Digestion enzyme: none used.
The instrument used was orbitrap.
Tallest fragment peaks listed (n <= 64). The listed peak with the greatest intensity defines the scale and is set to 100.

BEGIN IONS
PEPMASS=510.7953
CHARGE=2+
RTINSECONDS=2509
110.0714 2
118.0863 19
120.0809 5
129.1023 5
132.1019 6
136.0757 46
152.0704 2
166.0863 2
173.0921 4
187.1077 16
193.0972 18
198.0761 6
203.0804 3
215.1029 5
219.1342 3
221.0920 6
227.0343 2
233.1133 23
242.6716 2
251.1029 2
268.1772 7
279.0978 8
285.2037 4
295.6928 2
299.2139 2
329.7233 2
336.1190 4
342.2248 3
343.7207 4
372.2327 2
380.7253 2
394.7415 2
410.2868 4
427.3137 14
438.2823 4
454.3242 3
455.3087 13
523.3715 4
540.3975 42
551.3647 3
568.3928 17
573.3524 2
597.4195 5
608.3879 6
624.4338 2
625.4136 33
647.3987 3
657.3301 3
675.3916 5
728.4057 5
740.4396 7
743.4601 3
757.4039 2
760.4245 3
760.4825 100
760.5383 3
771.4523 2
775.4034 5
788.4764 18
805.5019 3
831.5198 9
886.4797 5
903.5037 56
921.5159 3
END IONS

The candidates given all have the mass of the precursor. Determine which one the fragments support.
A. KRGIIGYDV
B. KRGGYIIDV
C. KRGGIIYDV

Option A, KRGIIGYDV.

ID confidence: firm
Annotation: y1 118.0863 | imm. Y 136.0757 | int GY-CO 193.0972 | y2-H2O 215.1029 | int GY 221.0920 | y2 233.1133 | int YD-CO 251.1029 | b2-NH3 268.1772 | int YD 279.0978 | b2 285.2037 | int GYD 336.1190 | b3 342.2248 | b7²⁺ 394.7415 | a4 427.3137 | b4-NH3 438.2823 | b4 455.3087 | a5 540.3975 | b5-NH3 551.3647 | b5 568.3928 | a6 597.4195 | b6-NH3 608.3879 | b6 625.4136 | a7 760.4825 | b7-NH3 771.4523 | b7 788.4764 | b8-NH3 886.4797 | b8 903.5037